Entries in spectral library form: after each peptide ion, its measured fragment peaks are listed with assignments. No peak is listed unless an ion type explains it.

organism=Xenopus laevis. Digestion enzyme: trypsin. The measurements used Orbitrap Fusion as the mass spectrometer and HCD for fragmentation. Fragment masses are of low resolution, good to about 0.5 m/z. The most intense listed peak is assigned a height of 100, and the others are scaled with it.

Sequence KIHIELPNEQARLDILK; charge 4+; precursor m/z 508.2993
129.1 78 y1-H2O
147.1 53 y1
260.2 20 y2
311.1 32 b5^2
362.1 21 b3-NH3
433.2 33 y11^3
600.4 26 y10^2
601.6 30 b10^2 or y5
604.3 33 b5-NH3
621.2 33 b5
649.0 100 y11^2
705.5 14 y12^2
734.3 11 b6
829.5 17 b14^2
831.5 19 b7
1085.6 7 y9
1086.8 5 y9+i
1199.6 7 y10
1200.4 5 y10+i
Conf.: confident, 99%

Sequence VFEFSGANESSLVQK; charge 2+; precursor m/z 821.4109
120.2 18 immonium F
147.1 25 y1
219.1 100 a2
247.1 77 b2
257.1 23 y2-H2O
275.1 23 y2
374.1 37 y3
376.2 50 b3
377.1 16 b3+i
487.0 15 y4
574.4 16 y5
639.3 11 a6
661.2 33 y6
662.3 17 y6+i
772.3 11 y7-H2O or y14^2
790.2 19 y7
904.4 38 y8
905.3 16 y8+i
975.4 34 y9
1032.4 44 y10
1033.4 35 y10+i
1102.3 17 y11-NH3
1119.4 77 y11
1120.4 51 y11+i
1249.5 14 y12-NH3
1266.5 43 y12
1267.5 29 y12+i
1395.4 18 y13
Conf.: confident, 99%

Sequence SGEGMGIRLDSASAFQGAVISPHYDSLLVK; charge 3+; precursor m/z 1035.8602
120.2 16 immonium F
129.0 20 y1-H2O
147.1 28 y1
228.1 16 y2-H2O
246.2 29 y2
359.3 13 y3
487.9 31 y8^2
536.4 53 y9^2
559.2 19 y5
579.9 37 y10^2
636.4 22 y11^2
674.1 15 y6
731.5 13 b15-H2O^2
740.4 21 b15^2
804.5 32 b16^2
832.9 60 b17^2
859.6 24 b18-H2O^2
868.5 71 b18^2
909.1 14 b19-H2O^2
974.5 16 y8 or b20^2
1016.4 26 b10
1030.1 27 precursor-H2O^3
1071.5 92 y9
1072.4 54 y9+i
1158.5 100 y10
1174.4 28 b12
1175.5 14 b12+i
1253.6 13 y11-H2O
1271.5 77 y11
1272.6 62 y11+i
1332.4 59 b14
1333.5 39 b14+i
1370.7 41 y12
1371.7 36 y12+i
1430.9 36 b28^2
1479.6 49 b15
1480.6 43 b15+i
1498.7 32 y14
Conf.: confident, 99%

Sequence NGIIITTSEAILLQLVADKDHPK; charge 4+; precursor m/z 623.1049
172.1 45 b2
227.0 38 y2-NH3
244.1 52 y2
285.2 69 b3
511.8 34 y9^2
605.2 100 b12-H2O^2
632.6 55 y11^2
688.8 60 y12^2
745.5 40 y13^2
810.4 58 y7
1022.6 43 y9
1133.7 11 y10-NH3
1151.6 15 y21-NH3^2
1376.8 10 y12
Conf.: confident, 99%

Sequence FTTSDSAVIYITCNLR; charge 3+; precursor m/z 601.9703
136.1 100 immonium Y
175.1 20 y1
249.1 29 b2
303.9 10 y5^2
332.1 13 b3-H2O
405.1 14 b8^2
505.2 23 y4
606.2 80 y5
607.2 30 y5+i
719.4 32 y6
809.4 12 b8
882.5 51 y7
Conf.: confident, 99%

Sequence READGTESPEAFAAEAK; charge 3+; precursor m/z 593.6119
129.1 100 a1 or y1-H2O
147.0 34 y1
414.9 29 b8-H2O^2
419.1 31 y8^2
467.3 56 y9^2
472.4 68 b9^2 or b4
489.3 24 y5
529.3 47 b5
572.0 28 b11^2
612.4 27 b6-H2O
630.4 47 b6
636.3 33 y6
707.2 46 y7
759.3 82 b7
760.2 43 b7+i
836.4 28 y8
846.3 82 b8
926.4 11 b9-NH3
933.5 63 y9
934.6 33 y9+i
1020.6 13 y10
1143.5 5 b11
Conf.: confident, 99%